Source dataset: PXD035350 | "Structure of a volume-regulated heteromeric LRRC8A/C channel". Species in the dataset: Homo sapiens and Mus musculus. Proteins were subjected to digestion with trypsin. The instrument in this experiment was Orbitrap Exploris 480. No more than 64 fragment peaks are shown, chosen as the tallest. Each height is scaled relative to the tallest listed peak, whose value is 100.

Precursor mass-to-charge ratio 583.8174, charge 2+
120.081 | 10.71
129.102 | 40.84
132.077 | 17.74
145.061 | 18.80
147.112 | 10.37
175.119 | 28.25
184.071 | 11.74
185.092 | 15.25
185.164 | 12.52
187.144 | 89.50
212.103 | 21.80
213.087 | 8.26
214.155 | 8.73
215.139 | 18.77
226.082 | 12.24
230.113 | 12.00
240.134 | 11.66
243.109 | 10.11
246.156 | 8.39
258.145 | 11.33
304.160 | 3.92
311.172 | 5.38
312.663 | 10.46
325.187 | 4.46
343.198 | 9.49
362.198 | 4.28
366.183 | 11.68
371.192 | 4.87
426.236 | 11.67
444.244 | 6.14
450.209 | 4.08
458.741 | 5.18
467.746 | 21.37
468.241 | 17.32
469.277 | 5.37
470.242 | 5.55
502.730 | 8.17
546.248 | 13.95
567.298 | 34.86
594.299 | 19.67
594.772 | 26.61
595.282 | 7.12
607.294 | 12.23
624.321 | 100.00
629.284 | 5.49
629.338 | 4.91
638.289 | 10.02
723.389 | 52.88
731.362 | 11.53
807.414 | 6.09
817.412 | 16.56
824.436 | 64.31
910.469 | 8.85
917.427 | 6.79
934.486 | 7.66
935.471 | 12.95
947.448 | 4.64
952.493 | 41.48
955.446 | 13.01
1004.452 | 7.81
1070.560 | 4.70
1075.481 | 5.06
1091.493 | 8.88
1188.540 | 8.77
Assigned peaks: y1 at 175.119 | int(PS) at 185.092 | a2 at 187.144 | int(QT-18) at 212.103 | b2 at 215.139 | int(QT) at 230.113 | int(TVG-18) at 240.134 | y2 at 246.156 | int(TVG) at 258.145 | y6^2+ at 312.663 | b3-18 at 325.187 | b3 at 343.198 | y7^2+ at 362.198 | b4-18 at 426.236 | b4 at 444.244 | y9-18^2+ at 467.746 | y9-17^2+ at 468.241 | y4 at 470.242 | y5 at 567.298 | y6-17 at 607.294 | y6 at 624.321 | y7 at 723.389 | y8-17 at 807.414 | y8 at 824.436 | y9-18 at 934.486 | y9-17 at 935.471 | y9 at 952.493
Match: TLQTVGPSHAR, probability 99%
Modifications: none; Formula: C49H83N17O16; Theoretical neutral mass: 1165.6204 Da; Matched intensity: 62%